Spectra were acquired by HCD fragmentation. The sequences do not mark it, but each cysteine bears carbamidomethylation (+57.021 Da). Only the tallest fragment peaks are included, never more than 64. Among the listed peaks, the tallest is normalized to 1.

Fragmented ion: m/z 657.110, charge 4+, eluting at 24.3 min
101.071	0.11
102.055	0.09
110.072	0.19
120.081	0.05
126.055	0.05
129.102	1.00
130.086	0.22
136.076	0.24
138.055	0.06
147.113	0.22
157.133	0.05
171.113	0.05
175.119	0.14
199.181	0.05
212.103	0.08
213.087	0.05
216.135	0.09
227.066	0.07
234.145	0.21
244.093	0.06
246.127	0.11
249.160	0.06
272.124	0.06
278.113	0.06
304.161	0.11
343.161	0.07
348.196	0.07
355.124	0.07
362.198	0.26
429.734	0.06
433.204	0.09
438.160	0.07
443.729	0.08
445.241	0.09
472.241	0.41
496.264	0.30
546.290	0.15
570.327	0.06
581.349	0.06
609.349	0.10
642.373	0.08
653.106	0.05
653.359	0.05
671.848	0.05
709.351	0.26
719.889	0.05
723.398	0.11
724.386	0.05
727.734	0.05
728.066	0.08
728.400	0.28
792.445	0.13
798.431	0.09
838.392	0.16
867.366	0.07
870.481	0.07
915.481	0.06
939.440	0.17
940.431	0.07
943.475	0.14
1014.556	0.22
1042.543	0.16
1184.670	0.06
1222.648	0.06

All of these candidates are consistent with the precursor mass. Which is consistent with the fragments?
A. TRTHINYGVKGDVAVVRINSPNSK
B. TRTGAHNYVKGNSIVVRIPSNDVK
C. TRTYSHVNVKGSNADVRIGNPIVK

Answer: A
b and y ions matched: 16 for A, 1 for B and 2 for C.

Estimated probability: 0.99
Peak assignments: 147.113 is y1 +K | 234.145 is y2 +S | 445.241 is y4 +PN | 1184.670 is y11 | 642.373 is y12++ +V | 728.400 is y14++ +GD | 792.445 is y15++ +K | 496.264 is b4 | 609.349 is b5 +I | 362.198 is b6++ +N | 443.729 is b7++ +Y | 943.475 is b8 +G | 472.241 is b8++ | 1042.543 is b9 +V | 671.848 is b12++ +KGD | 727.734 is b20+++ | 129.102 is y1-H2O | 130.086 is y1-NH3 | 216.135 is y2-H2O | 719.889 is y14-NH3++ | 581.349 is a5 | 915.481 is a8 | 171.113 is VA internal | 212.103 is PN internal | 272.124 is GDV internal | 278.113 is NY internal | 343.161 is GDVA internal | 110.072 is Imm-H | 136.076 is Imm-Y | 728.066 is b20+++ M+1